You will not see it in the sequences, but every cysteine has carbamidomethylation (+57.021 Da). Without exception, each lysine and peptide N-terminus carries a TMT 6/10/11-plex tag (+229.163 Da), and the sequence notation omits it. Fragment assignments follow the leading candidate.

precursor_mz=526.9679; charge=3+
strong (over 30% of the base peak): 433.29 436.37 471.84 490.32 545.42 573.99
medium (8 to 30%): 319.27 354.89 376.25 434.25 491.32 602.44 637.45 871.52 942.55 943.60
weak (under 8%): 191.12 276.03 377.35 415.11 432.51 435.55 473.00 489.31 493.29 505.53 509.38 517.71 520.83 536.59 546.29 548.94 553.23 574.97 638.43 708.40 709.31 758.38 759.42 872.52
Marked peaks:
* 376.25 = y1
* 433.29 = y2
* 490.32 = y3
* 637.45 = y4
* 319.27 = y4^2
* 708.40 = y5
* 354.89 = y5^2
* 758.38 = b6
* 871.52 = b7
* 436.37 = b7^2
* 942.55 = b8
* 471.84 = b8^2
* 545.42 = b9^2
* 573.99 = b10^2
* 602.44 = b11^2 or y10-18^2
* 377.35 = y1 isotope
* 434.25 = y2 isotope
* 491.32 = y3 isotope
* 638.43 = y4 isotope
* 709.31 = y5 isotope
* 759.42 = b6 isotope
* 872.52 = b7 isotope
* 943.60 = b8 isotope
Peptide call: GAVDDAIAFGGK [firm, 99%]
Calculated monoisotopic mass: 1577.8819 Da
Mass error: -0.0 ppm
Source protein: Inactive tyrosine-protein kinase PEAK1 (PEAK1, Q9H792)
Position in protein: 1128-1139
Taxon: Homo sapiens
Measured neutral mass: 1577.882 Da
Order not fixed by the main ion series: G1-A6

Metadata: organism=Homo sapiens. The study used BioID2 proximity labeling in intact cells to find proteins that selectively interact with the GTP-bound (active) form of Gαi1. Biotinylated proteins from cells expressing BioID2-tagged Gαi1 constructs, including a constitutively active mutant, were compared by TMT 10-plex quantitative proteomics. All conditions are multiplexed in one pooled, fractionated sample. Proteins were proteolysed with trypsin. Run on Orbitrap Fusion, fragmented with CID. Fragments were measured at unit resolution, so match them within 0.5 m/z.